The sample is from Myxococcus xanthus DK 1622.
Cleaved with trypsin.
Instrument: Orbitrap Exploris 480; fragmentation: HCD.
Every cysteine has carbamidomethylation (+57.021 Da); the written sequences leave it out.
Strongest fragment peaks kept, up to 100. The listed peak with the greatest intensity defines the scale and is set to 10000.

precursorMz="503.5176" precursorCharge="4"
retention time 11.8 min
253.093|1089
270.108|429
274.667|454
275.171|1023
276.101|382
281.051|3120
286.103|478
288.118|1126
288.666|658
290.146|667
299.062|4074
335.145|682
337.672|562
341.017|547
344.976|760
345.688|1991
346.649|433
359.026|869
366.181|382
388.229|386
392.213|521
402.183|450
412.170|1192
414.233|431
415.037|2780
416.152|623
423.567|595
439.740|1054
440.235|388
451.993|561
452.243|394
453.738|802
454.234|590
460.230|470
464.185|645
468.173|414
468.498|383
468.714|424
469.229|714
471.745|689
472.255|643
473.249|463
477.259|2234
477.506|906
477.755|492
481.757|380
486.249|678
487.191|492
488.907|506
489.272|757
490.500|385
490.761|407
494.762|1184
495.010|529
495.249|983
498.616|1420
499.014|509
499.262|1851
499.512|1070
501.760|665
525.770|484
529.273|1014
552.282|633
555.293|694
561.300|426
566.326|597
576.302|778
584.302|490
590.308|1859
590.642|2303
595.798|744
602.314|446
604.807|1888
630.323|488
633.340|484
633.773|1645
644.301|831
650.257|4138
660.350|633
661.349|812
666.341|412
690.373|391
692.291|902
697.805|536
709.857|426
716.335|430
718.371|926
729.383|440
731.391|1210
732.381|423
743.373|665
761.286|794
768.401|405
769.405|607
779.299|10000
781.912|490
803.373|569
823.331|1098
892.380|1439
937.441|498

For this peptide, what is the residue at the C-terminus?
Serine, written S.

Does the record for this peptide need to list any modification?
No, none.

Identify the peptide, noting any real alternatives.
NKPHVNIGTIGHVDHGKTS (confident, 99%)

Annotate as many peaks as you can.
288.666 is b5 2+, 345.688 is b6 2+, 392.213 is y4, 423.567 is b12 3+, 460.230 is b4-NH3, 469.229 is y9 2+, 472.255 is b9-H2O 2+, 477.259 is b4, 499.014 is precursor-H2O 4+, 499.262 is precursor-NH3 4+, 499.512 is precursor-NH3 4+ iso1, 525.770 is y10 2+, 529.273 is y5, 566.326 is b11 2+, 576.302 is y11 2+, 590.308 is y17 3+, 590.642 is y17 3+ iso1, 595.798 is y12-H2O 2+, 604.807 is y12 2+, 644.301 is y6, 661.349 is y13 2+, 690.373 is b6, 709.857 is y14-NH3 2+, 718.371 is y14 2+, 743.373 is y7, 937.441 is y9